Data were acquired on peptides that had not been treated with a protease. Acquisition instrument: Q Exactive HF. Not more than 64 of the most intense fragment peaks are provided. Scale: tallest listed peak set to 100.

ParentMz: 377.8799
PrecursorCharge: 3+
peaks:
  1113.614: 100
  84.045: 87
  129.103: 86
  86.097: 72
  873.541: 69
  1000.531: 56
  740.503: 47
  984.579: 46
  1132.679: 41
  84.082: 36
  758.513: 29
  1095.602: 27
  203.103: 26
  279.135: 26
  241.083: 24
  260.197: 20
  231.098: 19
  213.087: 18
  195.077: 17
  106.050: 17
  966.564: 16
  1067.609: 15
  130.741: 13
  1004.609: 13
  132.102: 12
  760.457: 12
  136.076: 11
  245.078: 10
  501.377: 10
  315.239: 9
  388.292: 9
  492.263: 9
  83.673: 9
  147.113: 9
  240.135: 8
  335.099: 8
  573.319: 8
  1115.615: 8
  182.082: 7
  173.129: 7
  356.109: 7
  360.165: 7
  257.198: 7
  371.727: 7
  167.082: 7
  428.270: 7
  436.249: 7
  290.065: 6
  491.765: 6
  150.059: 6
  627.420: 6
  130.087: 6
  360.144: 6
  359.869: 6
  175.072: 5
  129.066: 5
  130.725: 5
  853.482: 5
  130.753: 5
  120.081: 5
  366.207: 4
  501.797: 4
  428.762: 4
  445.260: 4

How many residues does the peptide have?
The peptide is 9 residues long.

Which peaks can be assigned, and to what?
imm(E-H2O) 84.045
imm(L/I) 86.097
y(7) 873.541
b(8) 1000.531
y(6)-H2O 740.503
y(8)-H2O 984.579
imm(K-NH3) 84.082
y(6) 758.513
b(2)-H2O 241.083
y(2) 260.197
a(2) 231.098
y(1) 132.102
y(4) 501.377
y(5)++ 315.239
y(3) 388.292
b(3)-H2O 356.109
y(7)-H2O++ 428.270
b(8)-H2O++ 491.765
y(8)++ 501.797
y(7)-NH3++ 428.762

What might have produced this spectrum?
EEDEKLKKL
Match confidence: 0.99
Runners-up: none in contention

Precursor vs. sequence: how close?
The m/z should be 377.8800 in theory, so the error is -0.4 ppm.

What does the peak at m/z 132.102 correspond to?
For m/z 132.102, the assignment is y(1): the last residue (L), charge 1+.

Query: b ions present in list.
b8.